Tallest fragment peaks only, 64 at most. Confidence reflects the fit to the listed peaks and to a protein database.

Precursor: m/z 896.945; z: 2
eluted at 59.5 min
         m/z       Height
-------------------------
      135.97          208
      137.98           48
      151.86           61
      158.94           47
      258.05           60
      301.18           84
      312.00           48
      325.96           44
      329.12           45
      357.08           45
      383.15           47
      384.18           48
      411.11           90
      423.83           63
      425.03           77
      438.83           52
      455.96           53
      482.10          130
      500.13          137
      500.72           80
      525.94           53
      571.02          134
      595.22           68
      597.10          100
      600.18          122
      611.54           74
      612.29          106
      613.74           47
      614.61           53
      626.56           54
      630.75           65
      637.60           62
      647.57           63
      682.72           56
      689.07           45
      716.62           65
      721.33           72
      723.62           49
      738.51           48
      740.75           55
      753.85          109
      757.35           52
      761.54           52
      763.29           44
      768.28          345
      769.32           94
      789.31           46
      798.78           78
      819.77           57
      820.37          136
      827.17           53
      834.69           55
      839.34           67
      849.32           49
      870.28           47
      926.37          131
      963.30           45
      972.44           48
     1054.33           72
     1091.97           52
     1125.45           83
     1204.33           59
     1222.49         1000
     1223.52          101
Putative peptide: AADAGGGAPAGASAPAPAGDLK
ID confidence: fairly high, 90%
Formula: C75H121N23O28
Backbone bonds with an ion: 10 of 21
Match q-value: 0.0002
From protein: ABC-type transporter, periplasmic component involved in toluene tolerance (ttg2C, Q0K678)
Protein's organism: Cupriavidus necator
Precursor neutral mass: 1791.875 Da
Residues whose order the peaks leave open: A1-D3, G11-A12, P15-A16, P17-K22
Fragment matches:
* 258.05 = b3
* 329.12 = b4
* 357.08 = y3-H2O
* 425.03 = b6-H2O
* 482.10 = b7-H2O
* 500.13 = b7
* 571.02 = b8
* 600.18 = y6
* 612.29 = y14(2+)
* 721.33 = b10-H2O
* 768.28 = y8
* 769.32 = y8 iso1
* 839.34 = y9
* 849.32 = b12-H2O
* 926.37 = y10
* 1054.33 = y12
* 1125.45 = y13
* 1222.49 = y14
* 1223.52 = y14 iso1

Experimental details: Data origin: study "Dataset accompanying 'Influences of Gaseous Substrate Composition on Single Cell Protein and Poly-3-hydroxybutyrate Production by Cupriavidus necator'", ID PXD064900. Sample organism: Cupriavidus necator H16. Conditions of this sample: strain: H16 (ATCC 17699); material: cell pellet; medium: defined minimal medium DSM 55 modified. The peptides result from digestion with trypsin. These spectra were measured on Orbitrap Fusion Lumos. MS2 resolution: low (0.5 m/z tolerance).